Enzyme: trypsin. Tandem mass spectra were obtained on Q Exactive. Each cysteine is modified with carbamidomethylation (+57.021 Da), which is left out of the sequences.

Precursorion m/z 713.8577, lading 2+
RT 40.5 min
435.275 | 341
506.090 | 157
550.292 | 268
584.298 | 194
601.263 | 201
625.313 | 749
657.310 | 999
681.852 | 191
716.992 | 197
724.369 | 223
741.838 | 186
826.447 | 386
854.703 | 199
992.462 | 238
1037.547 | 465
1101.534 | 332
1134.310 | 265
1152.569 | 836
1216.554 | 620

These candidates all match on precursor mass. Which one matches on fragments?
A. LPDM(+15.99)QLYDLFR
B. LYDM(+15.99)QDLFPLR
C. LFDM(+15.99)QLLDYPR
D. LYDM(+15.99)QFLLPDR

Answer A: LPDM(+15.99)QLYDLFR. b and y ions matched in the spectrum: 7 for A, 1 for B, 2 for C and 1 for D.

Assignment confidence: 99%
Annotated peaks:
mz,ion
657.310,y10(2+)
1152.569,y9-CH4SO
625.313,y10-CH4SO(2+)
1216.554,y9
826.447,y6
435.275,y3
1101.534,y8
550.292,y4
601.263,b5
681.852,prec-CH4SO(2+)